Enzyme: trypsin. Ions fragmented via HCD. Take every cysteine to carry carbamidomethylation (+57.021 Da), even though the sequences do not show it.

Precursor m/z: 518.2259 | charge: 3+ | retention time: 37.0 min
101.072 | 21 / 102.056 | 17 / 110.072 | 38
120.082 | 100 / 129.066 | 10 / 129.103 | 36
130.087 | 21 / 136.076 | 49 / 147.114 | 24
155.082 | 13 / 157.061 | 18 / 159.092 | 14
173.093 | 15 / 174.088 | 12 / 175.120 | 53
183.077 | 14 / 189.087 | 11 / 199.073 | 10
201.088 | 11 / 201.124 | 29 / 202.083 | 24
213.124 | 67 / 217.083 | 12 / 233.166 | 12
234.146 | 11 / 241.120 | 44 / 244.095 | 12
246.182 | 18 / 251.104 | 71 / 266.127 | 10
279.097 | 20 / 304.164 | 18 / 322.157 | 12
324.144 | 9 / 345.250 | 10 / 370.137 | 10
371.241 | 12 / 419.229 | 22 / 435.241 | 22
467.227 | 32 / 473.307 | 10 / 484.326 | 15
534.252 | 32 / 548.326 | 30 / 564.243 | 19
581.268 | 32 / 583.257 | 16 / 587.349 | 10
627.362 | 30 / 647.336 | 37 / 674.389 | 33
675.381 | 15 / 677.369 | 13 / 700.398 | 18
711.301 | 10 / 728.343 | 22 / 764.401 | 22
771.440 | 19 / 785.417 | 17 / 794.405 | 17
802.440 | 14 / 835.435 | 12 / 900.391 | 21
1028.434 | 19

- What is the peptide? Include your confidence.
  NSWHQGDFNYER
Certainty: 99%

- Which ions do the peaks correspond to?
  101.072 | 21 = Imm-Q / 102.056 | 17 = Imm-E / 110.072 | 38 = Imm-H
120.082 | 100 = Imm-F / 129.066 | 10 = none / 129.103 | 36 = none
130.087 | 21 = none / 136.076 | 49 = Imm-Y / 147.114 | 24 = none
155.082 | 13 = none / 157.061 | 18 = none / 159.092 | 14 = Imm-W
173.093 | 15 = none / 174.088 | 12 = a2 / 175.120 | 53 = y1
183.077 | 14 = none / 189.087 | 11 = none / 199.073 | 10 = none
201.088 | 11 = none / 201.124 | 29 = none / 202.083 | 24 = b2
213.124 | 67 = none / 217.083 | 12 = none / 233.166 | 12 = none
234.146 | 11 = none / 241.120 | 44 = none / 244.095 | 12 = none
246.182 | 18 = none / 251.104 | 71 = none / 266.127 | 10 = none
279.097 | 20 = none / 304.164 | 18 = y2 / 322.157 | 12 = none
324.144 | 9 = none / 345.250 | 10 = none / 370.137 | 10 = none
371.241 | 12 = none / 419.229 | 22 = none / 435.241 | 22 = none
467.227 | 32 = y3 / 473.307 | 10 = none / 484.326 | 15 = none
534.252 | 32 = none / 548.326 | 30 = none / 564.243 | 19 = y4-17
581.268 | 32 = y4 / 583.257 | 16 = y9^2 / 587.349 | 10 = none
627.362 | 30 = none / 647.336 | 37 = none / 674.389 | 33 = none
675.381 | 15 = none / 677.369 | 13 = none / 700.398 | 18 = none
711.301 | 10 = none / 728.343 | 22 = y5 / 764.401 | 22 = none
771.440 | 19 = none / 785.417 | 17 = none / 794.405 | 17 = none
802.440 | 14 = none / 835.435 | 12 = none / 900.391 | 21 = y7
1028.434 | 19 = y8
Likely co-fragmented peptide: EAASELLM[Oxidation]R, 2+, precursor 518.26. Ions: 201.088 b2, 322.157 y2, 435.241 y3, 548.326 y4, 677.369 y5, 764.401 y6, 835.435 y7